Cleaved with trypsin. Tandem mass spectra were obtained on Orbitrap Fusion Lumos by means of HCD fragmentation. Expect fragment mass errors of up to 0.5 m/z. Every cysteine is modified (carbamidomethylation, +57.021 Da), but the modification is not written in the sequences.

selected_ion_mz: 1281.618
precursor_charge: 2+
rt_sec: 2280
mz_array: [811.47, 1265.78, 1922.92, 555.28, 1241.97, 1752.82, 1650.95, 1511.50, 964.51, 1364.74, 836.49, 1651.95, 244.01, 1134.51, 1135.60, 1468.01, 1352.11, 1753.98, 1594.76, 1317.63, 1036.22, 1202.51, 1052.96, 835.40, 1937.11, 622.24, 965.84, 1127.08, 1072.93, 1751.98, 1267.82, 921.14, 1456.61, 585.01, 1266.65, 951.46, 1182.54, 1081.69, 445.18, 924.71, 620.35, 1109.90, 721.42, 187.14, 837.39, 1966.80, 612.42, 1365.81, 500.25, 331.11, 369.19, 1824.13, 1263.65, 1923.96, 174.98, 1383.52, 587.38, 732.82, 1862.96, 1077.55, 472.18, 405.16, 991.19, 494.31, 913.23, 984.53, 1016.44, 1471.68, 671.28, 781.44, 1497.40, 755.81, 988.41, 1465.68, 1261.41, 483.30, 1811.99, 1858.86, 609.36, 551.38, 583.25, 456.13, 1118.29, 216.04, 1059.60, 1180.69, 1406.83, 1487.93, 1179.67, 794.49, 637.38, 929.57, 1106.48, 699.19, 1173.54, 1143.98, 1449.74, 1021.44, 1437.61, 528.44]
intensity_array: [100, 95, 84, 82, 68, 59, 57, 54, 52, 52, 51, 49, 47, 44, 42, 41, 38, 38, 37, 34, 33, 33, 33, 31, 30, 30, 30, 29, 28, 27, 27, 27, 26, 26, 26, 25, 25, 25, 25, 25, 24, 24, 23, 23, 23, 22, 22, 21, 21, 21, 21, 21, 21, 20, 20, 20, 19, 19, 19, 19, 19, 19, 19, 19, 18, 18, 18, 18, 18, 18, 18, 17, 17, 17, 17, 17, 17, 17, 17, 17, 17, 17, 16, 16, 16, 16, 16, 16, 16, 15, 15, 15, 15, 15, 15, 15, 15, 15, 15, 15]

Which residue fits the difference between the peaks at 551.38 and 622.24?
For a gap of 70.86, the match is alanine (A), with residue mass 71.04.

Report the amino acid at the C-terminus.
Arginine (R).

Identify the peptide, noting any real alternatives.
- [Gln->pyro-Glu]-QTVNEANATGQTVMGLEGGVAGYGVR: 0.99

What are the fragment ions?
y_1 = 174.98; y_3 = 331.11; y_4 = 494.31; y_5 = 551.38; y_6 = 622.24; y_7 = 721.42; y_9 = 835.40; y_10 = 964.51; y_11 = 1077.55; y_12 = 1134.51; y_13 = 1265.78; y_14 = 1364.74; y_15 = 1465.68; y_17 = 1650.95; y_18 = 1751.98; y_20 = 1937.11; b_5 = 555.28; b_8 = 811.47; y_11-H2O = 1059.60; b_6-NH3 = 609.36; b_8-NH3 = 794.49; b_10-H2O = 951.46; b_12-H2O = 1180.69; b_20-H2O = 1922.92; y_13 isotope = 1266.65; y_14 isotope = 1365.81; y_17 isotope = 1651.95

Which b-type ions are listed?
b5 and b8.

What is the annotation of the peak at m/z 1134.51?
The peak at m/z 1134.51 is assigned to y_12, which represents the last 12 residues (GLEGGVAGYGVR), charge 1+.

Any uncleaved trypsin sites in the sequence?
Missed cleavages: none.

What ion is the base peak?
mz=811.47; ion=b_8; description=the first 8 residues (QTVNEANA), charge 1+